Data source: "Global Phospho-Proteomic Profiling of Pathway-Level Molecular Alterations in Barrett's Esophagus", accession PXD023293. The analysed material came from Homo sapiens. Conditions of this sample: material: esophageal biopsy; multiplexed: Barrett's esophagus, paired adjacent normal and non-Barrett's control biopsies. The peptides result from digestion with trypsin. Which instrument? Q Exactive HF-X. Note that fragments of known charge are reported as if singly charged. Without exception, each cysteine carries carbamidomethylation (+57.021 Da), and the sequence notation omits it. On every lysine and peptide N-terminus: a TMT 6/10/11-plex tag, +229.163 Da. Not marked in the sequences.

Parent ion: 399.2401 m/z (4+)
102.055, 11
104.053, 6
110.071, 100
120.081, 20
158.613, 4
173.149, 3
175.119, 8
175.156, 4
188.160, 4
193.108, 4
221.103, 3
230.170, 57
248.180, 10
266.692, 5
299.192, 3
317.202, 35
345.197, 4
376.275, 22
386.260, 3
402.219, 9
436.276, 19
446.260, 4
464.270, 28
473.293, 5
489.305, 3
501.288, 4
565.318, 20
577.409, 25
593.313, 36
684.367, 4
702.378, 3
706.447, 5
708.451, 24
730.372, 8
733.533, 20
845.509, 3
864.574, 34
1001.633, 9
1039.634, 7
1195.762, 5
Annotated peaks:
376.275  y1
733.533  y2
864.574  y3
1001.633  y4
317.202  b1
464.270  b2
593.313  b3
730.372  b4
446.260  b2-18
436.276  a2
565.318  a3
702.378  a4
489.305  int(MK)
102.055  immonium E
104.053  immonium M
110.071  immonium H
120.081  immonium F
230.170  tag ion
Top candidate: SFEHMKK
Confidence in the match: 0.99
Other contenders: -
Modified residues: only the fixed ones
Theoretical neutral mass: 1592.9317 Da
Error: -0.3 ppm
Matched intensity: 75%
Cleavages seen: 6 of 6
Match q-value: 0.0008
From protein: Glucosamine 6-phosphate N-acetyltransferase (GNPNAT1, Q96EK6)
Species: Homo sapiens
Measured neutral mass: 1592.931 Da
Residues whose order the peaks leave open: none